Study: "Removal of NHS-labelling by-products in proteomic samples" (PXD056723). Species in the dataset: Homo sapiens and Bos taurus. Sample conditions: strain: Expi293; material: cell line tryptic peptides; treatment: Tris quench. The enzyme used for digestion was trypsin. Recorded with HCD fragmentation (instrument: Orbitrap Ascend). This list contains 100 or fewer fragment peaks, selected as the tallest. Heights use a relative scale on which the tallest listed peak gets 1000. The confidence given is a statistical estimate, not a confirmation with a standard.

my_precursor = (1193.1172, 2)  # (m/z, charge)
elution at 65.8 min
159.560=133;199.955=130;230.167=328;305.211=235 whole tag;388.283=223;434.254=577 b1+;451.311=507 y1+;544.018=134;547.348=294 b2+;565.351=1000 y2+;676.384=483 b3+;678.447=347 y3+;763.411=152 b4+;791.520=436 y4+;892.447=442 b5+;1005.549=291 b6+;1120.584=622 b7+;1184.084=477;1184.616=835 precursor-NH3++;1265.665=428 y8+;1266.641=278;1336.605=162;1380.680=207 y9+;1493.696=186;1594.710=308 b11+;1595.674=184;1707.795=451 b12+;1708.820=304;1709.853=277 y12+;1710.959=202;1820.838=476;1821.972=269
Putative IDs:
  [+304.2071]-EIESEIDSEEELINK[+304.2071] - 99%
PTMs: a TMTpro tag on the N-terminus and a TMTpro tag on K15
Chemical formula: C90[13C]14H171N19[15N]4O39
Calculated monoisotopic mass: 2384.2456 Da
Precursor error: -10.8 ppm
Backbone bonds with an ion: 11 of 14
Neutral mass: 2384.220 Da